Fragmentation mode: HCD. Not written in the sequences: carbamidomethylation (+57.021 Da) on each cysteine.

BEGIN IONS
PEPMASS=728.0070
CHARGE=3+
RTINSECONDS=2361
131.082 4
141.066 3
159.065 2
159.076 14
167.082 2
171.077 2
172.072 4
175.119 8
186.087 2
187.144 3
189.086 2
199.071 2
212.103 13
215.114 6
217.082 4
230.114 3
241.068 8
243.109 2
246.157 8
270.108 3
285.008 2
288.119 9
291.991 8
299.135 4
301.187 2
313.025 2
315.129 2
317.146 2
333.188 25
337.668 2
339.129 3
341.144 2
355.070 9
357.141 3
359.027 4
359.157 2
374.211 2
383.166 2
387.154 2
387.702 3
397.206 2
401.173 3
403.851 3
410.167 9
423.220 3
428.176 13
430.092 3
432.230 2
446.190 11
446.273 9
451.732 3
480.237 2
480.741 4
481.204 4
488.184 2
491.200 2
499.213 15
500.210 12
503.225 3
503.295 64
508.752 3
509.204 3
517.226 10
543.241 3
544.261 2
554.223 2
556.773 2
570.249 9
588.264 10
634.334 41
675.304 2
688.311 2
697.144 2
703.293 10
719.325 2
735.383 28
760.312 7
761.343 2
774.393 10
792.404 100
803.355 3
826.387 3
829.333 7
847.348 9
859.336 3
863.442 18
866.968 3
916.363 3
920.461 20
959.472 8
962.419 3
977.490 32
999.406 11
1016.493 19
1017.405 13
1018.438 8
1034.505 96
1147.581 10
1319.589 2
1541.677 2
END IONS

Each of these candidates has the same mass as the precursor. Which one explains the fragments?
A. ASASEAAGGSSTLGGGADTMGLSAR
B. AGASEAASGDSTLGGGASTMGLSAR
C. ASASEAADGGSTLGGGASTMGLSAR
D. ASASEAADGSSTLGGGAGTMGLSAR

D, i.e. ASASEAADGSSTLGGGAGTMGLSAR. Totals of matched b and y ions: 13 for A, 7 for B, 15 for C and 22 for D.

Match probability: 99%
Interpreted peaks: a2+ (131.082); b2-H2O+ (141.066); b2+ (159.076); int. ST-H2O (171.077); int. GGG (172.072); y1+ (175.119); int. GGA (186.087); int. ST (189.086); int. SE-H2O (199.071); b3-H2O+ (212.103); int. SE (217.082); b3+ (230.114); int. GGGA (243.109); y2+ (246.157); int. ASE-H2O (270.108); int. ASE (288.119); b4-H2O+ (299.135); int. AADG (315.129); b4+ (317.146); y3+ (333.188); int. ASEA (359.157); int. EAAD (387.154); y8-H2O++ (387.702); y9-H2O++ (423.220); b5-H2O+ (428.176); b5+ (446.190); y4+ (446.273); y10-H2O++ (451.732); y11-H2O++ (480.237); b6-H2O+ (499.213); y5+ (503.295); y12-H2O++ (508.752); b6+ (517.226); b7-H2O+ (570.249); b7+ (588.264); y6+ (634.334); b8+ (703.293); y7+ (735.383); b9+ (760.312); y8-H2O+ (774.393); y8+ (792.404); b10-H2O+ (829.333); b10+ (847.348); y9+ (863.442); b11-H2O+ (916.363); y10+ (920.461); y11-H2O+ (959.472); y11+ (977.490); y12-H2O+ (1016.493); b12-H2O+ (1017.405); y12+ (1034.505); y13+ (1147.581)